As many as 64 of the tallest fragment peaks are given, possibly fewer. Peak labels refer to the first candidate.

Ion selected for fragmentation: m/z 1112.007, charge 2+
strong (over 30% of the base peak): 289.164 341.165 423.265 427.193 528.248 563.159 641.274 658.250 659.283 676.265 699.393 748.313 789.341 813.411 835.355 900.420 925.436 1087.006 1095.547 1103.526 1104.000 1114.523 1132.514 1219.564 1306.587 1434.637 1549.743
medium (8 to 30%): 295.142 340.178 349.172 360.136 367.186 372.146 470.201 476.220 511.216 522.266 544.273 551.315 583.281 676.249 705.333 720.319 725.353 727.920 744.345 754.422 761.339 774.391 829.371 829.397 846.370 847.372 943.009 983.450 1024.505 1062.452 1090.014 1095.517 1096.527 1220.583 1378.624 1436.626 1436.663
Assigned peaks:
mz,ion
829.397,y7
900.420,y8
705.333,b6
1095.517,b9
1306.587,b11-NH3
1096.527,b9 M+1
Candidate sequences:
1. EYIIEGFENMPAAFM[Oxidation]GM[Oxidation]LK - 40%
2. EYIIEGFENM[Oxidation]PAAFM[Oxidation]GMLK - 10%
3. EYIIEGFENM[Oxidation]PAAFMGM[Oxidation]LK - 5%
4. anything else - 45%
Precursor neutral mass: 2221.999 Da

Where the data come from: Source organism: Homo sapiens. Conditions of this sample: material: cerebral cortex; clinical group: Alzheimer disease; extract: sarkosyl-insoluble fraction. Proteolysis: trypsin. The mass spectrometer was timsTOF Pro.